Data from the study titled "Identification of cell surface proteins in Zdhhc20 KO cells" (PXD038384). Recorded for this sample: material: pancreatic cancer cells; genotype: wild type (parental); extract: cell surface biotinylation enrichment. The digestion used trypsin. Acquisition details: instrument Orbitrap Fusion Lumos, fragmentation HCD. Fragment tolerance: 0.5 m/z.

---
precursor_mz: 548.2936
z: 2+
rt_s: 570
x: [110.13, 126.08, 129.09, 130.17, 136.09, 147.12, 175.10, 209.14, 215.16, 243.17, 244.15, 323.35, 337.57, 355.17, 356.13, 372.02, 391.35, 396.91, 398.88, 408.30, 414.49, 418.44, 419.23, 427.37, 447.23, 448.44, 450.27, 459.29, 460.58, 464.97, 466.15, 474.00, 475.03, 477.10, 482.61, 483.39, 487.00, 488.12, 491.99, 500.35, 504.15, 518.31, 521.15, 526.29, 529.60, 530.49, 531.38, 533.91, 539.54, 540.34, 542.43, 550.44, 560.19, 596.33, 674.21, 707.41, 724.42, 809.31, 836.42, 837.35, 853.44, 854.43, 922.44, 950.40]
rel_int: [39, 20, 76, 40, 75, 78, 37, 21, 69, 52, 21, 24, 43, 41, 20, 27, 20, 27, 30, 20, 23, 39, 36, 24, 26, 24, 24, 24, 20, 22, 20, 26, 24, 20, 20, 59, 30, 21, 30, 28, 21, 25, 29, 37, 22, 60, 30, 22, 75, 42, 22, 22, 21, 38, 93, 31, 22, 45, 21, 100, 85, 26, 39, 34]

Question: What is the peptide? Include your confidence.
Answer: LEEQLQHAK (99%)

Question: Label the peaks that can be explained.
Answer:
| m/z | ion |
|---|---|
| 110.13 | imm H |
| 129.09 | y1-H2O |
| 147.12 | y1 |
| 215.16 | a2 |
| 243.17 | b2 |
| 355.17 | y3 |
| 427.37 | y7²⁺ |
| 483.39 | y4 |
| 491.99 | y8²⁺ |
| 500.35 | b4 |
| 539.54 | precursor-H2O²⁺ |
| 596.33 | y5 |
| 724.42 | y6 |
| 836.42 | y7-NH3 |
| 853.44 | y7 |
| 854.43 | y7 iso1 |

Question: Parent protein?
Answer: Cell adhesion molecule DSCAML1 (Dscaml1, Q4VA61), residues 1820 to 1828; the same sequence is also encoded elsewhere (other genes: 1).

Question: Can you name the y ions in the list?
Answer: y1, y3, y4, y5, y6, y7 and y8.

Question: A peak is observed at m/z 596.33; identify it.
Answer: m/z 596.33 represents y5, namely the last 5 residues (LQHAK), charge 1+.

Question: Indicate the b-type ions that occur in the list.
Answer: b2 and b4.